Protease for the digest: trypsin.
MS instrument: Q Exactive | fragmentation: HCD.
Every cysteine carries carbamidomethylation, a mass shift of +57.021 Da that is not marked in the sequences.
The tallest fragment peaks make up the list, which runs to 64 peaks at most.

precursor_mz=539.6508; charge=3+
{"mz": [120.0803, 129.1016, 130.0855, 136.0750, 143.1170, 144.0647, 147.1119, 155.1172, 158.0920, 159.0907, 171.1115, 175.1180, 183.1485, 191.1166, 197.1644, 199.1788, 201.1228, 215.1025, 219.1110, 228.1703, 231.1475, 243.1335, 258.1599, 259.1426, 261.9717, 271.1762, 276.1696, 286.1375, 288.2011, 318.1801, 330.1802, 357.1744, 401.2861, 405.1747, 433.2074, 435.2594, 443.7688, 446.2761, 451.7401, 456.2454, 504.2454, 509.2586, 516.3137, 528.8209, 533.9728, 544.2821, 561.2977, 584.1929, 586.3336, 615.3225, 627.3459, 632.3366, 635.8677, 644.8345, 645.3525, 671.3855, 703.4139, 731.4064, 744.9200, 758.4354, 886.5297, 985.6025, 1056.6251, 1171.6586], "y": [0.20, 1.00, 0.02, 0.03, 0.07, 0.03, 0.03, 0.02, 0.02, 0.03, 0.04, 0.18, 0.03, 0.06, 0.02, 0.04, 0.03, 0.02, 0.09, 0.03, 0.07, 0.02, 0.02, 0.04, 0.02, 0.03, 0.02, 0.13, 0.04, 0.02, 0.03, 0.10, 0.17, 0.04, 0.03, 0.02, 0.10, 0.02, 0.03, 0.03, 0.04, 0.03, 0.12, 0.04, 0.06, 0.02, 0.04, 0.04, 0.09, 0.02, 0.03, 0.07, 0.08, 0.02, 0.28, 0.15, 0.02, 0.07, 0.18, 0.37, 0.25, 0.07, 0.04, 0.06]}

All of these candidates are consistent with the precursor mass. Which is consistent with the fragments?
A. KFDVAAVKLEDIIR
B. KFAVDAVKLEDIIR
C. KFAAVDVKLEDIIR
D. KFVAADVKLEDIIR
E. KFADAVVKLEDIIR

Which one? B, KFAVDAVKLEDIIR. Looking at matched b and y ions, we get 17 for A, 21 for B, 15 for C, 17 for D and 15 for E.

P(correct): 0.99
Assigned peaks: 120.0803 imm(F) | 143.1170 internal AV-CO | 158.0920 y1-NH3 | 171.1115 internal AV | 175.1180 y1 | 191.1166 internal FA-CO | 215.1025 internal VD | 219.1110 internal FA | 228.1703 internal VK | 243.1335 internal LE | 258.1599 b2-H2O | 259.1426 b2-NH3 | 271.1762 y2-NH3 | 276.1696 b2 | 286.1375 internal AVD | 288.2011 y2 | 318.1801 internal FAV | 330.1802 b3-NH3 | 357.1744 internal AVDA | 401.2861 y3 | 433.2074 internal FAVD | 435.2594 y7-NH3++ | 443.7688 y7++ | 446.2761 b4 | 516.3137 y4 | 528.8209 y9++ | 533.9728 p-NH3+++ | 561.2977 b5 | 586.3336 y10++ | 627.3459 y5-H2O | 632.3366 b6 | 635.8677 y11++ | 645.3525 y5 | 671.3855 y12++ | 703.4139 a7 | 731.4064 b7 | 744.9200 y13++ | 758.4354 y6 | 886.5297 y7 | 985.6025 y8 | 1056.6251 y9 | 1171.6586 y10